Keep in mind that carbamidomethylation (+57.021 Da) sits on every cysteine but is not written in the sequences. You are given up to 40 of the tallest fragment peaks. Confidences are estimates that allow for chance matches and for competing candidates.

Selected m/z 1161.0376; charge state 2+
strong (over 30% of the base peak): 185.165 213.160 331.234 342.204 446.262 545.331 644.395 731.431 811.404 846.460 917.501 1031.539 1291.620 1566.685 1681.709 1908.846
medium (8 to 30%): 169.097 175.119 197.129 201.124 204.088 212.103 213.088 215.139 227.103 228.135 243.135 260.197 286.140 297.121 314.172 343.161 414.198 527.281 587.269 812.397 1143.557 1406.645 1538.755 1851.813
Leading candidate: VLEAGGLDCDMENAN[+0.9840]SVVDALK (almost certain)
Formula: C95H157N25O38S2 | Monoisotopic mass: 2320.0563 Da | Share of listed intensity explained: 79% | Bonds covered: 18 of 21 | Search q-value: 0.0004 | Species: Caenorhabditis elegans | Measured neutral mass: 2320.061 Da
Assignments:
185.165,a2
213.160,b2
215.139,int. LE-CO
228.135,int. GGL
243.135,int. LE
260.197,y2
286.140,int. GLD
314.172,int. LEA
331.234,y3
342.204,b3
343.161,int. GGLD
446.262,y4
527.281,b6
545.331,y5
644.395,y6
731.431,y7
846.460,y8
917.501,y9
1031.539,y10
1143.557,y11-NH3
1291.620,y12
1406.645,y13
1566.685,y14
1681.709,y15
1851.813,y17
1908.846,y18

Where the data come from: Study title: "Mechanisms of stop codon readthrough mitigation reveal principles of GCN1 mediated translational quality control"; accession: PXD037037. The study covers Caenorhabditis elegans and Homo sapiens. Digestion was done with trypsin. Data were collected with HCD fragmentation on Q Exactive HF.